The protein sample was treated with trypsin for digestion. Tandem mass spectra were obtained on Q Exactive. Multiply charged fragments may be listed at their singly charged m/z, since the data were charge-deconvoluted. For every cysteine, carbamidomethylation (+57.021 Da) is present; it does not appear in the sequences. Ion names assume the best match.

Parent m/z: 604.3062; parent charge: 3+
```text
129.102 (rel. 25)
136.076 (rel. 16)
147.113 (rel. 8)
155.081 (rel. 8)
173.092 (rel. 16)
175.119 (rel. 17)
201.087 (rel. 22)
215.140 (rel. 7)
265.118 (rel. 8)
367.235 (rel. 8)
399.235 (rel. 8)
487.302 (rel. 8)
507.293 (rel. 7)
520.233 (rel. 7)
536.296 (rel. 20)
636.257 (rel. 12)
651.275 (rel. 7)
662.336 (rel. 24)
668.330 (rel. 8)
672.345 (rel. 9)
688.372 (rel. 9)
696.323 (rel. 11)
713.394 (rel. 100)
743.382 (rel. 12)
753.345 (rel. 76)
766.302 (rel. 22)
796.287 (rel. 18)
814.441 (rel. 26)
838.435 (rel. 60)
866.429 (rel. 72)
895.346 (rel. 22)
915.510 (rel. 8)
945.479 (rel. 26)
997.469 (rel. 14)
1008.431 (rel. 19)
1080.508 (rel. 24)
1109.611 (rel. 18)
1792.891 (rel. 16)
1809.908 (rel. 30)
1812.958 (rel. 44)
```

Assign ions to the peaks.
y1 (175.119) | b3 (399.235) | y4 (487.302) | b4 (536.296) | a5 (668.330) | b5 (696.323) | y6 (713.394) | b6 (753.345) | y7 (814.441) | a7 (838.435) | b7 (866.429) | y8 (945.479) | b8 (997.469) | b9-H2O (1080.508)

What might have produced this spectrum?
RIEHCGLMTPEQIAR
Confidence: very high
Also possible: n/a

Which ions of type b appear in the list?
b3, b4, b5, b6, b7 and b8.

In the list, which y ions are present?
y1, y4, y6, y7 and y8.